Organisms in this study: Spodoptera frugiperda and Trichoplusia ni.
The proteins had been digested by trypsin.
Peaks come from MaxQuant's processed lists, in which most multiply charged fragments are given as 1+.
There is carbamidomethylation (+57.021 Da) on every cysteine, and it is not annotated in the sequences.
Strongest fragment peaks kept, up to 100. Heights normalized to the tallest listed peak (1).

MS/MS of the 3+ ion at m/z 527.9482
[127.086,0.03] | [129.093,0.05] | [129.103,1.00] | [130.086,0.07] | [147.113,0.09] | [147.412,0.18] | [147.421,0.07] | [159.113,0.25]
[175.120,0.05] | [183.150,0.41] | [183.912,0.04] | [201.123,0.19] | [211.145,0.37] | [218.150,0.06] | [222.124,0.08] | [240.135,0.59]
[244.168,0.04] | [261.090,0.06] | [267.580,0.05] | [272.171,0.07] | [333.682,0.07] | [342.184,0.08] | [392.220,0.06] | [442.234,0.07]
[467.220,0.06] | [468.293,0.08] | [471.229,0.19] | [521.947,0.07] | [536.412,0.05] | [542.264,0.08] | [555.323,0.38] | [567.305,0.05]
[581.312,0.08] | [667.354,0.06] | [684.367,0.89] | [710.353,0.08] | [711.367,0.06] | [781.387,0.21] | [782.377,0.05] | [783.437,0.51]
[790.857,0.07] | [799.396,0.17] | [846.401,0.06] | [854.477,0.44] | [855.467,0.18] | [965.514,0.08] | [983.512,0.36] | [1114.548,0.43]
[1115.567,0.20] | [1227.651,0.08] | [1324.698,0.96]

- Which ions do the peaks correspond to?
  129.103 y1-H2O | 1324.698 y12 | 684.367 y6 | 240.135 b2-H2O | 783.437 y7 | 854.477 y8 | 1114.548 b10 | 183.150 int(PL-CO) | 555.323 y5 | 211.145 int(PL) | 983.512 y9 | 781.387 b7-H2O | 471.229 int(PLME) | 201.123 y2-NH3 | 799.396 b7 | 147.113 y1 | 468.293 y4 | 710.353 b6-H2O | 342.184 int(PLM) | 542.264 int(PLMEA) | 581.312 b5-H2O | 1227.651 y11 | 965.514 y9-H2O | 130.086 y1-NH3 | 521.947 p-H2O+++ | 442.234 y12+++ | 333.682 y6-H2O++ | 392.220 y7++ | 261.090 int(ME) | 218.150 y2 | 667.354 y6-NH3 | 782.377 b7-NH3

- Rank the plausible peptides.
    EKPLMEAVESHLAK [99%]